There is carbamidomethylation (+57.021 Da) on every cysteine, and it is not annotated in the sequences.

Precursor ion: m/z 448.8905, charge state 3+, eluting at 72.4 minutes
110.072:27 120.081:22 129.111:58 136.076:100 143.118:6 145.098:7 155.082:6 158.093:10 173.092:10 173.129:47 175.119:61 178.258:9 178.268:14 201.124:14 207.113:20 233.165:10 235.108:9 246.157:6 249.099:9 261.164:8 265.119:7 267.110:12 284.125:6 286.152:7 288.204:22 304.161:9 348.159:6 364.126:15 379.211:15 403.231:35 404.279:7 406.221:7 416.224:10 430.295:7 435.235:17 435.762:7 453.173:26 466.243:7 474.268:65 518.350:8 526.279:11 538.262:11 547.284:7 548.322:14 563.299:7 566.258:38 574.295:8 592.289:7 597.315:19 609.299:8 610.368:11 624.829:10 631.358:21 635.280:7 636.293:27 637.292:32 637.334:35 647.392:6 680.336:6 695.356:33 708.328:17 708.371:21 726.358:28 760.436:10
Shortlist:
* HEADLAAYAVER: high
Modified residues: none | Chemical formula: C58H89N17O20 | Calculated mass: 1343.6470 Da | Matched intensity: 49% | Bonds covered: 9 of 11 | Protein: Cysteine desulfurase (RHE_CH02249, Q2K807) | Measured neutral mass: 1343.650 Da | Order not fixed by the main ion series: H1-E2, A3-D4
Annotated peaks:
110.072 27 immonium H
120.081 22 unassigned
129.111 58 unassigned
136.076 100 immonium Y
143.118 6 unassigned
145.098 7 unassigned
155.082 6 unassigned
158.093 10 y1-17
173.092 10 unassigned
173.129 47 unassigned
175.119 61 y1
178.258 9 unassigned
178.268 14 unassigned
201.124 14 unassigned
207.113 20 internal AY-28
233.165 10 unassigned
235.108 9 internal AY
246.157 6 unassigned
249.099 9 b2-18
261.164 8 unassigned
265.119 7 unassigned
267.110 12 b2
284.125 6 unassigned
286.152 7 y2-18
288.204 22 unassigned
304.161 9 y2
348.159 6 unassigned
364.126 15 unassigned
379.211 15 unassigned
403.231 35 y3
404.279 7 unassigned
406.221 7 unassigned
416.224 10 unassigned
430.295 7 unassigned
435.235 17 unassigned
435.762 7 unassigned
453.173 26 b4
466.243 7 unassigned
474.268 65 y4
518.350 8 unassigned
526.279 11 unassigned
538.262 11 a5
547.284 7 unassigned
548.322 14 unassigned
563.299 7 unassigned
566.258 38 b5
574.295 8 unassigned
592.289 7 unassigned
597.315 19 unassigned
609.299 8 a6
610.368 11 unassigned
624.829 10 unassigned
631.358 21 unassigned
635.280 7 unassigned
636.293 27 unassigned
637.292 32 b6
637.334 35 y5
647.392 6 unassigned
680.336 6 a7
695.356 33 unassigned
708.328 17 b7
708.371 21 y6
726.358 28 unassigned
760.436 10 unassigned

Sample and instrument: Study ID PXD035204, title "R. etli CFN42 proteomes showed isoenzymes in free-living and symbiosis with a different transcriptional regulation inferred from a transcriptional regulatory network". The sample material stems from Rhizobium etli CFN 42. The sample: strain: CFN42; material: free-living cells; setting: free-living culture; time: 6 h growth; medium: minimal medium with ammonium chloride and succinate. Protease: trypsin. The peptide ions were fragmented by HCD; the mass spectrometer was LTQ.